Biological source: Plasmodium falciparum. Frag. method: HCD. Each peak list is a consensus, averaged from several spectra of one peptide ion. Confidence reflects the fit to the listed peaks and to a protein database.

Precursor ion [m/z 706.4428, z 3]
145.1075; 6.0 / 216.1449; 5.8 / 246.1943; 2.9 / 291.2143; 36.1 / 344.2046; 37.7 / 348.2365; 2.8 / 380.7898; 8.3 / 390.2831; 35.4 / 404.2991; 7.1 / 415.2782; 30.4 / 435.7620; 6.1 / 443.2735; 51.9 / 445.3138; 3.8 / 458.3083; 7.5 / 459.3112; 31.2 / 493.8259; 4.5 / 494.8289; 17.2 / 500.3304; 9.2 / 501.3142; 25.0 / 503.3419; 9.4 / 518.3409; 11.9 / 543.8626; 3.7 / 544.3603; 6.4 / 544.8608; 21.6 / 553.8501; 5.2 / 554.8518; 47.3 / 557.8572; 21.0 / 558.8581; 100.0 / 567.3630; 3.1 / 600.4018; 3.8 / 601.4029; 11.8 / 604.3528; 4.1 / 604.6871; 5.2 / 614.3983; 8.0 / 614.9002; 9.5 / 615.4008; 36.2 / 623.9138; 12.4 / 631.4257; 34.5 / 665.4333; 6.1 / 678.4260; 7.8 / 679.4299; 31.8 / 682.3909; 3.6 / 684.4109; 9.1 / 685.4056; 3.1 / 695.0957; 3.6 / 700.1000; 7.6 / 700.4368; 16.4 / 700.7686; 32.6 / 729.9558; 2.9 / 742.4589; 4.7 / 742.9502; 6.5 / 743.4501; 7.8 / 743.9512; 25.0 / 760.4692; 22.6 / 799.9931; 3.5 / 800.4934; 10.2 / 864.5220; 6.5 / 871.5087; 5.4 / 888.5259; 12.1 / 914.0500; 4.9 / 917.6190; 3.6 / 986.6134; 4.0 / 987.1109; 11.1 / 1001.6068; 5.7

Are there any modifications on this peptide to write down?
Yes: an iTRAQ 4-plex tag on the N-terminus, an iTRAQ 4-plex tag on K1, an iTRAQ 4-plex tag on K2 and an iTRAQ 4-plex tag on K13.

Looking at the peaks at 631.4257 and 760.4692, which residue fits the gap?
Difference 129.0435, in line with glutamate (E) (residue mass 129.0426).

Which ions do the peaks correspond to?
intact tag 145.1075
y1+ 291.2143
y2+ 390.2831
y6-H2O++ 435.7620
b4++ 459.3112
b5++ 494.8289
y3-H2O+ 500.3304
y7++ 501.3142
y3+ 518.3409
b6++ 558.8581
y4-NH3+ 614.3983
b7++ 615.4008
y4+ 631.4257
b8++ 679.4299
parent-H2O+++ 700.4368
parent-NH3+++ 700.7686
y5-H2O+ 742.4589
b9++ 743.9512
y5+ 760.4692
b10++ 800.4934
b11++ 864.5220
y6+ 888.5259
b12++ 914.0500
b4+ 917.6190
y7+ 1001.6068

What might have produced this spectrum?
[iTRAQ4plex]-K[iTRAQ4plex]K[iTRAQ4plex]VEAQLQELQVK[iTRAQ4plex] (99%)

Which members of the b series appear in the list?
b4, b5, b6, b7, b8, b9, b10, b11 and b12.